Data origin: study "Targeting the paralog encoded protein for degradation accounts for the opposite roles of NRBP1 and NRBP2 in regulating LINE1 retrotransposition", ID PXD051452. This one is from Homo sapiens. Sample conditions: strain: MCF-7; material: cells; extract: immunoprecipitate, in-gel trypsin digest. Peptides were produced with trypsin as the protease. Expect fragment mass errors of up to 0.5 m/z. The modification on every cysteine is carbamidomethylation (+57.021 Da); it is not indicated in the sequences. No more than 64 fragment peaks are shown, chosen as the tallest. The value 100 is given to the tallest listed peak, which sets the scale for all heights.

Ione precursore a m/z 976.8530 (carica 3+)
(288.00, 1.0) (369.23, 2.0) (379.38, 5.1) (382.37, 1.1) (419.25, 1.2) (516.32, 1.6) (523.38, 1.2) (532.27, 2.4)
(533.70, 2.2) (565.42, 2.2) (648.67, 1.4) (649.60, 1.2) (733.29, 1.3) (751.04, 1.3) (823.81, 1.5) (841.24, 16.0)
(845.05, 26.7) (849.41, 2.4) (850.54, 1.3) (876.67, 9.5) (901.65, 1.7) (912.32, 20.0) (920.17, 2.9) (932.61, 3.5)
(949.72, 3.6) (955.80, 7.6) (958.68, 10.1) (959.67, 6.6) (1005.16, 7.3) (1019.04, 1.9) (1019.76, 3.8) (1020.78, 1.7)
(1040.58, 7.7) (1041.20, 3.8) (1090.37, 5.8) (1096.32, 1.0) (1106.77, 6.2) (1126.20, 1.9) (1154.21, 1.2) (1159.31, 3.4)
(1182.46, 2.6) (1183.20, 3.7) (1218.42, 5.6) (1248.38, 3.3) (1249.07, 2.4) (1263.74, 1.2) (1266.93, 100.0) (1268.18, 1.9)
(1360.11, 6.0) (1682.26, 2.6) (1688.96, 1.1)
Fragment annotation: 841.24 [y19++]; 876.67 [y20++]; 912.32 [y21++]; 1005.16 [y23++]; 1090.37 [y25++]; 1218.42 [y29++]; 1266.93 [y30++]; 845.05 [y30+++]; 1360.11 [y32++]; 849.41 [b10]; 1019.76 [b12]; 1106.77 [b13]; 1248.38 [b15]; 850.54 [b10 isotope]; 1020.78 [b12 isotope]
Call: [+26.0157]-LASVPAGGAVAVSAAPGSAAPAAGSAPAAAEEKK [tentative]
Precursor neutral mass: 2927.537 Da